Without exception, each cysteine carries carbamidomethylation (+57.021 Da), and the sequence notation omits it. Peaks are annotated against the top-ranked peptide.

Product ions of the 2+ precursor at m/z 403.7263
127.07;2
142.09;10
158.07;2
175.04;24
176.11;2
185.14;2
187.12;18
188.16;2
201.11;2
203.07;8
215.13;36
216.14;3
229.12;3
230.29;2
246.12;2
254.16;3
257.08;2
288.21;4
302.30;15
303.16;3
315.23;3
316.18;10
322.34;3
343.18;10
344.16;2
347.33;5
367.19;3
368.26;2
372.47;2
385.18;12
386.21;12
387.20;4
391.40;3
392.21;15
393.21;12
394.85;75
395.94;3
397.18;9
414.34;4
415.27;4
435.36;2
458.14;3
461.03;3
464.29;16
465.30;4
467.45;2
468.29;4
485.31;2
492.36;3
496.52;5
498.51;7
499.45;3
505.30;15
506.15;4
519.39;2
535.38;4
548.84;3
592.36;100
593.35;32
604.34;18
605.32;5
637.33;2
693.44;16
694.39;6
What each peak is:
m/z 175.04: y1 +R
m/z 393.21: y3 +AF
m/z 464.29: y4 +A
m/z 535.38: y5 +A
m/z 592.36: y6 +G
m/z 693.44: y7 +T
m/z 215.13: b2 +IT
m/z 343.18: b4 +GA
m/z 414.34: b5 +A
m/z 485.31: b6 +A
m/z 158.07: y1-NH3
m/z 254.16: b3-H2O
m/z 187.12: a2
m/z 315.23: a4
m/z 386.21: a5
m/z 604.34: a7
m/z 394.85: precursor-H2O++
m/z 465.30: y4 isotope
m/z 593.35: y6 isotope
m/z 694.39: y7 isotope
Candidate peptides: {"ITGAAAFR": "99%"}
Modified residues: none | Bond coverage: 7 of 7 | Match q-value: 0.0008 | Source protein: Acyl-CoA oxidase (CHLRE_16g695100v5, A0A2K3CS90) | Protein positions: 439-446 | Taxon: Chlamydomonas reinhardtii | Precursor neutral mass: 805.438 Da | Residues whose order the peaks leave open: none

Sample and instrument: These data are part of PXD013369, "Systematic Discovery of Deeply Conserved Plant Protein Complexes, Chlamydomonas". The sample under study is from Chlamydomonas reinhardtii. Recorded for this sample: run type: fraction series; strain: UTEX 2337 (cell wall-less); material: whole cells; extract: nuclear extract (CelLytic PN kit); method: size exclusion fractionation (BioSep-SEC-s4000), Orbitrap Fusion; fraction: 34. Protease: trypsin. Fragments were measured at unit resolution, so match them within 0.5 m/z.